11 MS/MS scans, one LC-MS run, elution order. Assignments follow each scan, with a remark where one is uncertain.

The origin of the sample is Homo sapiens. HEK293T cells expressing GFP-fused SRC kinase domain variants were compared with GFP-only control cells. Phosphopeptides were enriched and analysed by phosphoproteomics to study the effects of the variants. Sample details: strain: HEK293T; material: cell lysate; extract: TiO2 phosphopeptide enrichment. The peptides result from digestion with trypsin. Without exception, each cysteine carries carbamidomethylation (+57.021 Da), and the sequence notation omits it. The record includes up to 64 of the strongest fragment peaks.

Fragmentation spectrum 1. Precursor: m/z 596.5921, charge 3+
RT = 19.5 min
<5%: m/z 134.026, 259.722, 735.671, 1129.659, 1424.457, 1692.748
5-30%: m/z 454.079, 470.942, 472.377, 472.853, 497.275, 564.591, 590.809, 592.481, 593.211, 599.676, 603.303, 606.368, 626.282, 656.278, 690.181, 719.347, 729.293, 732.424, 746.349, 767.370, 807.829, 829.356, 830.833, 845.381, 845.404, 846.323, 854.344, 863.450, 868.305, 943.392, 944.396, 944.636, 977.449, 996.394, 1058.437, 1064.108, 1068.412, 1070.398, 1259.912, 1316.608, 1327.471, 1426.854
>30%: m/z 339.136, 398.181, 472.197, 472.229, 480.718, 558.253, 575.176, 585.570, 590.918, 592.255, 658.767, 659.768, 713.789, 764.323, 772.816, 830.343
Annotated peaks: y4 (603.303) | y5 +Y[Phospho] (846.323) | y6 +P (943.392) | y6^2 (472.197) | y9^2 +CVN (658.767) | y11^2 +EV (772.816) | y12^2 +D (830.343) | b7 (845.381) | y11-NH3^2 (764.323) | p-NH3^3 (590.918)
Sequence: KDEVCVNPY[Phospho]HYQR
P(correct): 98%
Matched intensity: 25%; Measured neutral mass: 1786.754 Da

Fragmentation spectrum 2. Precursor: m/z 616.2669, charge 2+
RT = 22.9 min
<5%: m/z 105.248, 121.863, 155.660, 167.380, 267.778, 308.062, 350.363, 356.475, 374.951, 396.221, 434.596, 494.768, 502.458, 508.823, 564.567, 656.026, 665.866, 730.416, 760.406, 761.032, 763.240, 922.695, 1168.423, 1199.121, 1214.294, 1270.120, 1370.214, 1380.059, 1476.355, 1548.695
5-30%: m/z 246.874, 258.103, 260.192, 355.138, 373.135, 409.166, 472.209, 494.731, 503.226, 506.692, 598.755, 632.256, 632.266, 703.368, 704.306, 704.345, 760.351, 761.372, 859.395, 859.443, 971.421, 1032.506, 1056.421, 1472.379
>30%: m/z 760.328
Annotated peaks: y3 +Y[Phospho]LK (503.226) | y4 +E (632.266) | y6 +GA (760.328) | y7 +V (859.395) | b3 +EDQ (373.135)
Sequence: EDQVGAEY[Phospho]LK
P(correct): 99%
Matched intensity: 35%; Protein: RING finger protein unkempt homolog (UNK, Q9C0B0); Position in protein: 421-430; Organism: Homo sapiens; Measured neutral mass: 1230.519 Da

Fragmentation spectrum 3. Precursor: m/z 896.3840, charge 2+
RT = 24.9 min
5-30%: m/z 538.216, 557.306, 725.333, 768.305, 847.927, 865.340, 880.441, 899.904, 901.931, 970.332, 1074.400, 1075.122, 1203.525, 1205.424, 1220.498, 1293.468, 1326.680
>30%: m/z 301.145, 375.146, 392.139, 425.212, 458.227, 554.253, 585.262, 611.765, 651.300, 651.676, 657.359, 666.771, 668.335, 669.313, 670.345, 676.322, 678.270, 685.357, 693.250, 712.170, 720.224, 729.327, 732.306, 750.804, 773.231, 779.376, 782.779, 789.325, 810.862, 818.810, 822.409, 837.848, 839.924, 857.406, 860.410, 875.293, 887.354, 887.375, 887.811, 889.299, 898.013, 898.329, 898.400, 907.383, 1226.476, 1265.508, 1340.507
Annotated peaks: y7 (970.332) | y9 +LH (1220.498) | b6 (685.357) | b7 +H (822.409) | b4-H2O (425.212) | b5-H2O (554.253) | b6-NH3 (668.335) | a6 (657.359) | p-H2O^2 (887.375)
Sequence: TNNIELHY[Phospho]CTGAYR
P(correct): 50%
Next best: TNNIELHYCTGAY[Phospho]R, probability 5%
Too few site-determining ions to place the modification firmly.
Measured neutral mass: 1790.753 Da

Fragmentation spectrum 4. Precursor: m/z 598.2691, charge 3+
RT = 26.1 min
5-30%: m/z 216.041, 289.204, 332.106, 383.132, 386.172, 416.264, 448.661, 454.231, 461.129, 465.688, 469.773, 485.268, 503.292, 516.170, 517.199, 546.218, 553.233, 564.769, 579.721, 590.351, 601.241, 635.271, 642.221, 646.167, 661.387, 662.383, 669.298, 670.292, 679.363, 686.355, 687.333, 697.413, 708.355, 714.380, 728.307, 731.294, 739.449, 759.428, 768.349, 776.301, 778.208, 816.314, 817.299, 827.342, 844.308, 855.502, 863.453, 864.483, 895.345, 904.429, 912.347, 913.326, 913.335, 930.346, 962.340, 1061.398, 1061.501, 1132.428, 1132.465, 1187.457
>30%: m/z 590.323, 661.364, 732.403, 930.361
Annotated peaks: y3 +QLR (416.264) | y4 +S (503.292) | y5 +S (590.323) | y6 +A (661.364) | y7 +A (732.403) | y8 +M (863.453) | b4 (485.268) | b6 +SD (687.333) | b7 +Y[Phospho] (930.361) | b7^2 (465.688) | b8 +M (1061.398) | b9 +A (1132.428) | y7-H2O (714.380) | b6-NH3 (670.292) | b7-H2O (912.347) | b7-NH3 (913.335) | immonium Y(ph) (216.041)
Sequence: NKLESDY[Phospho]MAASSQLR
P(correct): 99%
Matched intensity: 54%; Protein: Structural maintenance of chromosomes protein 5 (SMC5, Q8IY18); Position in protein: 782-796; Organism: Homo sapiens; Measured neutral mass: 1791.785 Da

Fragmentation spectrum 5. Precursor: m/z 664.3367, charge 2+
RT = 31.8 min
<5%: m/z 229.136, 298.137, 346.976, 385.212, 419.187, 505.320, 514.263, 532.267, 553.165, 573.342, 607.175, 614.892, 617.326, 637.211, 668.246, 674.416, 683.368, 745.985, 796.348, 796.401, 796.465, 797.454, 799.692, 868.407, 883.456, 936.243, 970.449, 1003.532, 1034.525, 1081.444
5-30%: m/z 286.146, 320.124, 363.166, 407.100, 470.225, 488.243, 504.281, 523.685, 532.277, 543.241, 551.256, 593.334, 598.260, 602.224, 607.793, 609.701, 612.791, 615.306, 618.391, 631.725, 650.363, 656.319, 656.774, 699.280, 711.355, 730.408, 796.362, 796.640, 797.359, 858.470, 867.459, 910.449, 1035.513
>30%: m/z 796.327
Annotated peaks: y6 (617.326) | y7 +I (730.408) | y8 +Q (858.470) | y9^2 +Y[Phospho] (551.256) | y10^2 +L (607.793) | b4 (598.260) | b5 +I (711.355) | b7 +AQ (910.449)
Sequence: LLY[Phospho]QIAQAEAK
P(correct): 90%
Matched intensity: 12%; Protein: Protein Jumonji (JARID2, Q92833); Position in protein: 1061-1071; Organism: Homo sapiens; Measured neutral mass: 1326.659 Da

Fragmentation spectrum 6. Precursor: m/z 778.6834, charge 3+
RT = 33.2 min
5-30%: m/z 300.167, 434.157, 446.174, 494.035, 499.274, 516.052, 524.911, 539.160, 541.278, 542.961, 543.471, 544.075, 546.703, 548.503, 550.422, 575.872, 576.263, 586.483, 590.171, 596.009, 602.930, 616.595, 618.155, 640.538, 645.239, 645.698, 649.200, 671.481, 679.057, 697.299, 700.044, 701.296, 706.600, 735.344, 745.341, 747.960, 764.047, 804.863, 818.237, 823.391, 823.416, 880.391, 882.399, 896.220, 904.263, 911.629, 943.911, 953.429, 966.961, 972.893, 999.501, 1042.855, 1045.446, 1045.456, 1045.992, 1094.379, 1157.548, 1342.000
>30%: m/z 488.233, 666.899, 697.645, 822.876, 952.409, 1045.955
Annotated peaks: y9 (999.501) | y14^2 (822.876) | y15^2 +D (880.391) | y17^2 +GS (952.409) | y18^2 +W (1045.456) | b4 (488.233) | b18^2 (1045.955) | y17-NH3^2 (943.911)
Sequence: MLWGSDPY[Phospho]PHAEPQQATTPK
P(correct): 90%
Matched intensity: 23%; Protein: Protein PRRC2C (PRRC2C, Q9Y520); Position in protein: 805-824; Organism: Homo sapiens; Measured neutral mass: 2333.028 Da

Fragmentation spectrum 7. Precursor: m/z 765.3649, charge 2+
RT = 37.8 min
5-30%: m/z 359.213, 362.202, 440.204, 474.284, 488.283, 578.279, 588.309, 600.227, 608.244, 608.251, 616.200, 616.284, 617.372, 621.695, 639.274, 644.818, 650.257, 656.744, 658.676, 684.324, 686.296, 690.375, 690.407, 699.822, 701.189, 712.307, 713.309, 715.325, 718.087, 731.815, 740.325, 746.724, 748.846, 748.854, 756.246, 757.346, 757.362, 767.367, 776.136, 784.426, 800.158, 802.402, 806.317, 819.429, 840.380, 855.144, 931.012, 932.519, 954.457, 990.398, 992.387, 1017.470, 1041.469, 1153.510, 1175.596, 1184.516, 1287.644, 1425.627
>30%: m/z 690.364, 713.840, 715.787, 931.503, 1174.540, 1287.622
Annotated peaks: y6 (690.364) | y8 +IQ (931.503) | y9 +Y[Phospho] (1174.540) | y10 +I (1287.622) | b5 (712.307) | b6 +Q (840.380) | y11-NH3^2 (699.822)
Sequence: NQIY[Phospho]IQLSEVDK
P(correct): 90%
Matched intensity: 22%; Measured neutral mass: 1528.715 Da

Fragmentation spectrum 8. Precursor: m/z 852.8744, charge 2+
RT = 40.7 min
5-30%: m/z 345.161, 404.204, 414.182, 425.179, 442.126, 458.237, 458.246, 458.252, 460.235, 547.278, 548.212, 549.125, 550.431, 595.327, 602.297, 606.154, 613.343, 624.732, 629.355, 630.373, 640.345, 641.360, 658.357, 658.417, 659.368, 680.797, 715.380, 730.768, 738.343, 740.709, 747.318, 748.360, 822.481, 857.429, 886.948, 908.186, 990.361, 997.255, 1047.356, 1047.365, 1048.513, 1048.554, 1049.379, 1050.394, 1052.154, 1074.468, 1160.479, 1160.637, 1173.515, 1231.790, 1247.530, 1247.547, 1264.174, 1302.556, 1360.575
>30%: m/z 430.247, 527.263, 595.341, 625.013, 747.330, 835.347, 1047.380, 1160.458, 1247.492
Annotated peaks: y6 (747.330) | y7 +Y[Phospho] (990.361) | y8 +G (1047.380) | y9 +L (1160.458) | y10 +S (1247.492) | y11 +I (1360.575) | y11^2 (680.797) | b3 +ACL (345.161) | b4 +I (458.246) | b6 +SL (658.357) | b7 +G (715.380) | b5-H2O (527.263) | b6-H2O (640.345) | a4 (430.247)
Sequence: ACLISLGY[Phospho]DVENDR
P(correct): 90%
Matched intensity: 33%; Protein: Alpha-actinin-4 (ACTN4, O43707); Position in protein: 792-805; Organism: Homo sapiens; Measured neutral mass: 1703.734 Da

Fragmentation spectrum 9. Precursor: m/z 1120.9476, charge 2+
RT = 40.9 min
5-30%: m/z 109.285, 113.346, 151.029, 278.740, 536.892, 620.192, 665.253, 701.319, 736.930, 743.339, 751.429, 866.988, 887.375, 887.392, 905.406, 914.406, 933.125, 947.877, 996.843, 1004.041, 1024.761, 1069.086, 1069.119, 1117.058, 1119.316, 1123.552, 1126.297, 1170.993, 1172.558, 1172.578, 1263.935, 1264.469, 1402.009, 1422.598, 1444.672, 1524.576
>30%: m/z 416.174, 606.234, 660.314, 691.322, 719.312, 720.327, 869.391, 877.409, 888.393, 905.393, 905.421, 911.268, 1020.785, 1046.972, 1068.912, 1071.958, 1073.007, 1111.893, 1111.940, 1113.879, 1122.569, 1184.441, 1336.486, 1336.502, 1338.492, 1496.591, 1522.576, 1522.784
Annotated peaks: y6 (911.268) | y11 (1336.502) | y12 +W (1522.576) | y16^2 (947.877) | b7 (606.234) | b8 +I (719.312) | b9 +W (905.406) | b12 +PGL (1172.558) | y19-NH3^2 (1068.912) | b5-H2O (416.174) | b8-H2O (701.319) | b9-H2O (887.392) | a8 (691.322) | a9 (877.409) | p-H3PO4^2 (1071.958) | p-H2O^2 (1111.940)
Sequence: SSATSGDIWPGLSAY[Phospho]DNS[Phospho]PR
P(correct): 85%
Matched intensity: 33%; Protein: Bcl-2-associated transcription factor 1 (BCLAF1, Q9NYF8); Position in protein: 205-224; Organism: Homo sapiens; Measured neutral mass: 2239.881 Da

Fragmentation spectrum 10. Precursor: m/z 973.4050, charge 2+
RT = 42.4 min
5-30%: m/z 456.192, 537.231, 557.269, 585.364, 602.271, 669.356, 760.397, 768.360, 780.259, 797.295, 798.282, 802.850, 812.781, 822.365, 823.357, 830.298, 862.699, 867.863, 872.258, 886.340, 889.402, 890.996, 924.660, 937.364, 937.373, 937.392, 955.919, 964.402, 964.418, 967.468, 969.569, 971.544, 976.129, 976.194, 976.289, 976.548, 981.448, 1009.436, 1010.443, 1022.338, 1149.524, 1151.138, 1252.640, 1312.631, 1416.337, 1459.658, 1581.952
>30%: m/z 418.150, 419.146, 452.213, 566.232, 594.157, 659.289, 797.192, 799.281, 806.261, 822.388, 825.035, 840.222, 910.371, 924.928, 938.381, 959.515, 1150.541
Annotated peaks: y2 +Y[Phospho]R (418.150) | y4 +LA (602.271) | y5 +G (659.289) | y6 +Y (822.365) | y7 +D (937.373) | y9 +LV (1149.524) | y13^2 (867.863) | b6 (797.295) | b7 +L (910.371) | b8 +V (1009.436) | b5-NH3 (537.231) | b6-NH3 (780.259) | a8 (981.448) | p-H2O^2 (964.402) | internal VY[Phospho]L (456.192)
Sequence: NPDQVY[Phospho]LVDYGLAY[Phospho]R
P(correct): 90%
Matched intensity: 28%; Protein: Serine/threonine-protein kinase VRK1 (VRK1, Q99986); Position in protein: 189-203; Organism: Homo sapiens; Measured neutral mass: 1944.795 Da

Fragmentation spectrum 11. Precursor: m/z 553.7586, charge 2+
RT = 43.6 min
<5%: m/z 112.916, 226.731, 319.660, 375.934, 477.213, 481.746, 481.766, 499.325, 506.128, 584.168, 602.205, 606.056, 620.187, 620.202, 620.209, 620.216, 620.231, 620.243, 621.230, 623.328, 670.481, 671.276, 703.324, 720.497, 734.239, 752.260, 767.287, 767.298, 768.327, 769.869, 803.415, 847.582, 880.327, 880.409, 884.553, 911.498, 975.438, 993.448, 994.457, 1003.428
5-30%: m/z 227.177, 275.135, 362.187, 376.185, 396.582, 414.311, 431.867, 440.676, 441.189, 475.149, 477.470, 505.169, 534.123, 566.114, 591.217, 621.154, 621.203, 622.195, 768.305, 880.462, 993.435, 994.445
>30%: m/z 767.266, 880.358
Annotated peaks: y3 +Y[Phospho]DK (505.169) | y4 +D (620.202) | y5 +F (767.266) | y6 +L (880.358) | y6^2 (440.676) | y7 +L (993.435) | b2 +LL (227.177) | y7-H2O (975.438) | internal LFD (376.185)
Sequence: LLLFDY[Phospho]DK
P(correct): 90%
Matched intensity: 50%; Protein: Ubiquitin-like modifier-activating enzyme 5 (UBA5, Q9GZZ9); Position in protein: 100-107; Organism: Homo sapiens; Measured neutral mass: 1105.503 Da